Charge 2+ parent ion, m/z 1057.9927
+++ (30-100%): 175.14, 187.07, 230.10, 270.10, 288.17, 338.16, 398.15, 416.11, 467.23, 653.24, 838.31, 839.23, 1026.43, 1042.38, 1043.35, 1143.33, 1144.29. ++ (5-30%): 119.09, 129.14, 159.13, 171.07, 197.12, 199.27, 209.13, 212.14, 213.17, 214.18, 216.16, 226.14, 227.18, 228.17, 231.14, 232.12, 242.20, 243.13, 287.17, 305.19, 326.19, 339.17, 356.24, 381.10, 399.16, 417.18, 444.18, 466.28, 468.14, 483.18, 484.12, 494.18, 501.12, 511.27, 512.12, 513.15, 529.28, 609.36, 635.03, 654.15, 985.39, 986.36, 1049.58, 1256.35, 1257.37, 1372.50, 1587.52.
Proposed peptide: GETQINTDLTGFGQWEYR
Conf.: almost certain, 99%
Calculated monoisotopic mass: 2113.9705 Da
Bonds covered: 12 of 17
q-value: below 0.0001
Order not fixed by the main ion series: G1-E2, N6-L9, G13-Q14
Identified fragments: y1 +R (175.14), y2 +Y (338.16), y3 +E (467.23), y4 +W (653.24), y6 +GQ (838.31), y7 +F (985.39), y8 +G (1042.38), y9 +T (1143.33), b2 +GE (187.07), b3 +T (288.17), b4 +Q (416.11), b5 +I (529.28), b3-H2O (270.10), b4-H2O (398.15), b5-H2O (511.27), b5-NH3 (512.12), y6 13C (839.23)

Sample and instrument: Origin (species): Salmonella phage SPN3US. Conditions of this sample: material: cells; medium: M9CA medium with glucose. The enzyme used for digestion was trypsin. These spectra were measured on Orbitrap Fusion Lumos. The fragment scans are low resolution (about ±0.5 m/z).